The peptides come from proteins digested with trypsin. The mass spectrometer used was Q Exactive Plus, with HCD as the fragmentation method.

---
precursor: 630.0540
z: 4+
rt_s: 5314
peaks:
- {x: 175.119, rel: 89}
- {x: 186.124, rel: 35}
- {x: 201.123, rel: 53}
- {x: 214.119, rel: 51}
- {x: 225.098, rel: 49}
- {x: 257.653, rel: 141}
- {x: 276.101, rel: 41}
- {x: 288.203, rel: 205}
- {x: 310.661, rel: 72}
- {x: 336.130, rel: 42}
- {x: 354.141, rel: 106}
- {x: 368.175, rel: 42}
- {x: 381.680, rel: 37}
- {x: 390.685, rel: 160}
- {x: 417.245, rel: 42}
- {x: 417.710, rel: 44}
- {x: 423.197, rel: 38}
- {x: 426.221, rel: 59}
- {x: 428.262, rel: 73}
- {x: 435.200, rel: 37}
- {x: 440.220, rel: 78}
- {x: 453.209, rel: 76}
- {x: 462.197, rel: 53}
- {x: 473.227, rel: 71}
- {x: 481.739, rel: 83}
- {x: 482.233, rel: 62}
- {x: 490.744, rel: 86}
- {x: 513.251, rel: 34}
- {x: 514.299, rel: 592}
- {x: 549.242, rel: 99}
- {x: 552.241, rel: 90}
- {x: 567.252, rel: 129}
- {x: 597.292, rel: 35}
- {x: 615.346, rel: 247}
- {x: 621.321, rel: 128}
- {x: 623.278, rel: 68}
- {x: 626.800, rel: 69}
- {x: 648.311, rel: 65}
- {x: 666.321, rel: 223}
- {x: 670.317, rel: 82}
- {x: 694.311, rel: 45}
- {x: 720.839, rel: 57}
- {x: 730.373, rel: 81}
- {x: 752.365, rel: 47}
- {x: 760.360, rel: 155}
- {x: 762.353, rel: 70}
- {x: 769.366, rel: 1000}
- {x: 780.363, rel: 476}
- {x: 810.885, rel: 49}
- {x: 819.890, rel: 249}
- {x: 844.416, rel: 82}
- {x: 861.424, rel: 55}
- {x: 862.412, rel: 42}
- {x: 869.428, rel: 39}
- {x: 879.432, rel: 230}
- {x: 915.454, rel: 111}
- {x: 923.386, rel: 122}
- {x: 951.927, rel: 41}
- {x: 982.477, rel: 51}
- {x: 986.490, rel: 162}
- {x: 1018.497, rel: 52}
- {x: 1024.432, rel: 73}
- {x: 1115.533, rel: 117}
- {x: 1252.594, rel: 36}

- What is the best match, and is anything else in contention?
  ESHVNVNVTPTSHEAANDTPEIR - firm, 99%

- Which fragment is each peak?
  y1 at 175.12, y2 at 288.20, y3 at 417.25, y4 at 514.30, y4^2 at 257.65, y5 at 615.35, y6 at 730.37, y7 at 844.42, y8 at 915.45, y9 at 986.49, y10 at 1115.53, y11 at 1252.59, y11^2 at 626.80, y12^2 at 670.32, y13^2 at 720.84, y14^2 at 769.37, y14^3 at 513.25, y15^2 at 819.89, y16^2 at 869.43, b3 at 354.14, b4 at 453.21, b5 at 567.25, b6 at 666.32, b7 at 780.36, b7^2 at 390.69, b8 at 879.43, b8^2 at 440.22, b9^2 at 490.74, b18^2 at 951.93, y14-H2O^2 at 760.36, y15-H2O^2 at 810.89, b3-H2O at 336.13, b4-H2O at 435.20, b5-H2O at 549.24, b6-H2O at 648.31, b7-H2O at 762.35, b7-H2O^2 at 381.68, b8-H2O at 861.42, b8-NH3 at 862.41, b9-H2O^2 at 481.74, b9-NH3^2 at 482.23, a7 at 752.37, internal-VN-CO at 186.12, internal-VT at 201.12, internal-VN at 214.12, internal-SH at 225.10, internal-PTSH at 423.20, internal-PTSHE at 552.24, internal-PTSHEA at 623.28

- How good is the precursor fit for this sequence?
  Calculated m/z: 630.0546; error: -0.9 ppm.

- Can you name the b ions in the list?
  b3, b4, b5, b6, b7, b8, b9 and b18.

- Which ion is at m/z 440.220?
  At m/z 440.220: b8^2, corresponding to the first 8 residues (ESHVNVNV), charge 2+.

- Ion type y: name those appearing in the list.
  y1, y2, y3, y4, y5, y6, y7, y8, y9, y10, y11, y12, y13, y14, y15 and y16.